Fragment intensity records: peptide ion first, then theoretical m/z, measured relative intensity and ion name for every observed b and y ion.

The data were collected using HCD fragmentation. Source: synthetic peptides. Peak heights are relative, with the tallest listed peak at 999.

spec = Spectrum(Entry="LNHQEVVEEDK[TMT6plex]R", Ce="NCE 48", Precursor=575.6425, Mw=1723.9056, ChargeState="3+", peaks={266.6920: (999, "y2^2"), 175.1190: (290, "y1"), 532.3768: (180, "y2"), 365.1932: (160, "b3"), 552.3165: (110, "y7^2"), 502.7823: (70, "y6^2"), 616.8378: (70, "y8^2"), 680.8671: (70, "y9^2"), 324.2055: (50, "y3^2"), 388.7268: (50, "y4^2"), 905.4890: (40, "y5"), 1004.5574: (40, "y6"), 749.3966: (30, "y10^2"), 1103.6259: (30, "y7"), 647.4038: (20, "y3")})

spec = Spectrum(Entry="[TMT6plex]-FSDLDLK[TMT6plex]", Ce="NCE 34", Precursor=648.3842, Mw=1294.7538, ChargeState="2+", peaks={489.3598: (999, "y2"), 807.4086: (809, "b5"), 579.2976: (679, "b3"), 717.4708: (450, "y4"), 377.2386: (260, "b1"), 376.2757: (250, "y1"), 919.5298: (240, "y6"), 604.3867: (150, "y3"), 464.2707: (100, "b2"), 920.4927: (100, "b6"), 692.3817: (90, "b4"), 832.4977: (70, "y5")})

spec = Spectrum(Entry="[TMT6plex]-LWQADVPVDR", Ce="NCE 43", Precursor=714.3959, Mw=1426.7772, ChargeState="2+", peaks={175.1190: (999, "y1"), 585.3355: (989, "y5"), 843.4562: (739, "b5"), 343.2543: (569, "b1"), 486.2671: (320, "y4"), 529.3336: (220, "b2"), 657.3922: (200, "b3"), 1085.5375: (120, "y9"), 942.5247: (90, "b6"), 728.4293: (80, "b4"), 290.1459: (70, "y2"), 700.3624: (60, "y6"), 899.4581: (60, "y8")})